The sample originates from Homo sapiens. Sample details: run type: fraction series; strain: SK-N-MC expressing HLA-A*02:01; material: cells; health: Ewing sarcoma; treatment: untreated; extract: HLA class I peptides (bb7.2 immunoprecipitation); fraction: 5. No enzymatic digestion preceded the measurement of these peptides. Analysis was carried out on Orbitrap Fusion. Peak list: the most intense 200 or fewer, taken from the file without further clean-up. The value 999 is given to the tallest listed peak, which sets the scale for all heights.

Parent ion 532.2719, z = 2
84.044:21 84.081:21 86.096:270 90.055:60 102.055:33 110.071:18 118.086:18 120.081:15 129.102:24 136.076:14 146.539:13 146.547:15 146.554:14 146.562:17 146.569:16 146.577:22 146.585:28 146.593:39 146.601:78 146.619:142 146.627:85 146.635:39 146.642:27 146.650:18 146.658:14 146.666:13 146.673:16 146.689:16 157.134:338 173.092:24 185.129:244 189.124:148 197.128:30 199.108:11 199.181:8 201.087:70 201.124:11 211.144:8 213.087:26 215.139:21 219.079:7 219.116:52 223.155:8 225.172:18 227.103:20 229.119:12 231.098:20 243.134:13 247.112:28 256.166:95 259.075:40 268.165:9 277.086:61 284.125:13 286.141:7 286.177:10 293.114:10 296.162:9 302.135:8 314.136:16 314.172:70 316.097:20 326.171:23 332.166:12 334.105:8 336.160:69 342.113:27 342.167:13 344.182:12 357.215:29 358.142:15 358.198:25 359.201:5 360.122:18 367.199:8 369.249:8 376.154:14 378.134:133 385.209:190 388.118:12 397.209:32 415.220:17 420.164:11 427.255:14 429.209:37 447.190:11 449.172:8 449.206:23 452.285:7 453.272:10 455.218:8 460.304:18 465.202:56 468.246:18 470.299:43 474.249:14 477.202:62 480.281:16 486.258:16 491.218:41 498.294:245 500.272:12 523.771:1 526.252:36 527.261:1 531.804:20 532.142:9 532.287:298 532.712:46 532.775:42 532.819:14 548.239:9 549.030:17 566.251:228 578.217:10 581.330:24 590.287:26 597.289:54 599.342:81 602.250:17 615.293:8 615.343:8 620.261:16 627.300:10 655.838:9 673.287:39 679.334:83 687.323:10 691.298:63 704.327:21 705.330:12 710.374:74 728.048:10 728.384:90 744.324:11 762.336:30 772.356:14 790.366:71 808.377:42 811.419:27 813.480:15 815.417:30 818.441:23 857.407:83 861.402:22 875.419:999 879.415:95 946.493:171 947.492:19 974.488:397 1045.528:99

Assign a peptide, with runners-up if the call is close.
ALAEITEM(+15.99)VA, probability 0.99

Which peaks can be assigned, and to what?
[(90.055, "y1"), (189.124, "y2"), (336.160, "y3"), (465.202, "y4"), (566.251, "y5"), (679.334, "y6"), (808.377, "y7"), (879.415, "y8"), (185.129, "b2"), (256.166, "b3"), (385.209, "b4"), (498.294, "b5"), (599.342, "b6"), (728.384, "b7"), (875.419, "b8"), (974.488, "b9"), (447.190, "y4-H2O"), (548.239, "y5-H2O"), (790.366, "y7-H2O"), (815.417, "y8-CH4SO"), (861.402, "y8-H2O"), (367.199, "b4-H2O"), (480.281, "b5-H2O"), (581.330, "b6-H2O"), (710.374, "b7-H2O"), (811.419, "b8-CH4SO"), (857.407, "b8-H2O"), (157.134, "a2"), (357.215, "a4"), (470.299, "a5"), (946.493, "a9"), (500.272, "precursor-CH4SO++"), (173.092, "internal-AE-CO"), (197.128, "internal-IT-H2O"), (201.087, "internal-AE"), (213.087, "internal-TE-H2O"), (215.139, "internal-IT"), (219.116, "internal-M(+15.99)V-CO"), (231.098, "internal-TE"), (243.134, "internal-EI"), (247.112, "internal-M(+15.99)V"), (259.075, "internal-EM(+15.99)-H2O"), (277.086, "internal-EM(+15.99)"), (296.162, "internal-LAE-H2O"), (314.172, "internal-LAE"), (326.171, "internal-EIT-H2O"), (344.182, "internal-EIT"), (358.142, "internal-EM(+15.99)V-H2O"), (360.122, "internal-TEM(+15.99)-H2O"), (376.154, "internal-EM(+15.99)V"), (378.134, "internal-TEM(+15.99)"), (415.220, "internal-AEIT"), (427.255, "internal-LAEI"), (477.202, "internal-TEM(+15.99)V"), (491.218, "internal-ITEM(+15.99)"), (84.044, "Imm-E-H2O"), (86.096, "Imm-L/I"), (102.055, "Imm-E"), (947.492, "a9 isotope")]